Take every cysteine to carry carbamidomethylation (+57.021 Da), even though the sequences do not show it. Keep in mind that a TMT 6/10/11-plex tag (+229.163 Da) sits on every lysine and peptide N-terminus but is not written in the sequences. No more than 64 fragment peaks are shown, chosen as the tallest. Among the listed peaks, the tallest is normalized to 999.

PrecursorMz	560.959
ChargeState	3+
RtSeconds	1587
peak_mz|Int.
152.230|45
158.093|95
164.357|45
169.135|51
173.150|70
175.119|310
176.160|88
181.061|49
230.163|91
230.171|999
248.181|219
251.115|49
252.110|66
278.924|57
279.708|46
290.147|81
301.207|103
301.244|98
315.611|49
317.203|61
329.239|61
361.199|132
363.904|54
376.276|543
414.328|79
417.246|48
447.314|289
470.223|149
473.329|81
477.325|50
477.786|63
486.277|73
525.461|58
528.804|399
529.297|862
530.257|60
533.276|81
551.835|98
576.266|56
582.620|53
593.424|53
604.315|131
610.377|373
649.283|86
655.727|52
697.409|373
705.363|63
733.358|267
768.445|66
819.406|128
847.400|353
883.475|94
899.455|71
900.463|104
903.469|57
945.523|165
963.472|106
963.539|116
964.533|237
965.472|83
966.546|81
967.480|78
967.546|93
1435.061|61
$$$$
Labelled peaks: 230.17 -> whole tag; 376.28 -> y1; 697.41 -> y4; 610.38 -> y3; 847.40 -> b6; 447.31 -> y2; 733.36 -> b5; 604.32 -> b4; 819.41 -> a6; 533.28 -> b3; 705.36 -> a5; 317.20 -> b1
Top candidate: SESAENHSYAK
Match confidence: secure, 99%
Mods: only the fixed ones
Formula: C66[13C]8H115N17[15N]2O25
Monoisotopic mass: 1679.8521 Da
Explained intensity: 40%
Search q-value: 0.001
From protein: Erbin (Erbin, Q80TH2)
Protein positions: 1011-1021
Neutral mass: 1679.855 Da
Residues whose order the peaks leave open: E2-S3

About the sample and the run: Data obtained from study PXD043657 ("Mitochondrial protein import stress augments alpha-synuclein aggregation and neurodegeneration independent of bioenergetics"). The specimen is from Mus musculus. Recorded for this sample: material: spinal cord, Triton X-100 insoluble fraction; extract: 0.5% Triton X-100 insoluble fraction. Protease used: trypsin. Which instrument? Orbitrap Fusion Lumos.